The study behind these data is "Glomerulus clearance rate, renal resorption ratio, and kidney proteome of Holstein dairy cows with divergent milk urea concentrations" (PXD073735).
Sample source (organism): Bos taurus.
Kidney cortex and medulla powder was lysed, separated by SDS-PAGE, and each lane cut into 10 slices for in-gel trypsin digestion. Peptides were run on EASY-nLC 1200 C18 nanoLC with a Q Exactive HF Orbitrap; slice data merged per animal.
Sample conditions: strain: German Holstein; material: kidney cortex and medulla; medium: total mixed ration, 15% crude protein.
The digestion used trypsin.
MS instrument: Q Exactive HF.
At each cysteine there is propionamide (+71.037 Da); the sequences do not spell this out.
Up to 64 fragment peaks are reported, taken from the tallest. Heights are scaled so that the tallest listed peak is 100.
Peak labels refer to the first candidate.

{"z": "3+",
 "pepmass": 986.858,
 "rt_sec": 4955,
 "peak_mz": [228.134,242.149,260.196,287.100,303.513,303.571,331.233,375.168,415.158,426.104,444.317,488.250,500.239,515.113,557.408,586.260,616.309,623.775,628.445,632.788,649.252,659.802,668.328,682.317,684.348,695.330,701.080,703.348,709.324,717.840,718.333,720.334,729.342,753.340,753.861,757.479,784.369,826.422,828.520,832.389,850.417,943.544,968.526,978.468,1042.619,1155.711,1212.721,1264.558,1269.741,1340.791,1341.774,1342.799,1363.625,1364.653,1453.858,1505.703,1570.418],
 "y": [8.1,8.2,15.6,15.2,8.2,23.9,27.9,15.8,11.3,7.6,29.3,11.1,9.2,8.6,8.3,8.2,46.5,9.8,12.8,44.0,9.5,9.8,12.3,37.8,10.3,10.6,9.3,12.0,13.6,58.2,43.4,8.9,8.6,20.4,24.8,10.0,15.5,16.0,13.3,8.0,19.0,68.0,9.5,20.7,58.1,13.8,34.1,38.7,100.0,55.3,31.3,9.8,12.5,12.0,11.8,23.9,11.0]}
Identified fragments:
  228.134 b3+
  242.149 int(LQ)
  260.196 y2+
  287.100 int(GND)
  331.233 y3+
  375.168 b4+
  415.158 int(QGND)
  444.317 y4+
  488.250 b5+
  557.408 y5+
  616.309 b6+
  628.445 y6+
  703.348 b7+
  757.479 y7+
  828.520 y8+
  832.389 b8-H2O+
  850.417 b8+
  943.544 y9+
  978.468 b9+
  1042.619 y10+
  1155.711 y11+
  1212.721 y12+
  1264.558 b12+
  1269.741 y13+
  1340.791 y14+
  1363.625 b13+
  1453.858 y15+
  1505.703 b15+
Top hit: VAGM(ox)LQSFQGNDVAAIAGGLVDAEALIALK
Confidence: high
PTMs: oxidation on M4; Monoisotopic mass: 2957.5532 Da; Matched intensity: 59%; Bonds covered: 23 of 29; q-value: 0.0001; From protein: NADH-ubiquinone oxidoreductase 75 kDa subunit, mitochondrial (NDUFS1, P15690); Location: 326-355; Neutral mass: 2957.552 Da; Order taken from the database: V1-G3, G10-D12, L29-K30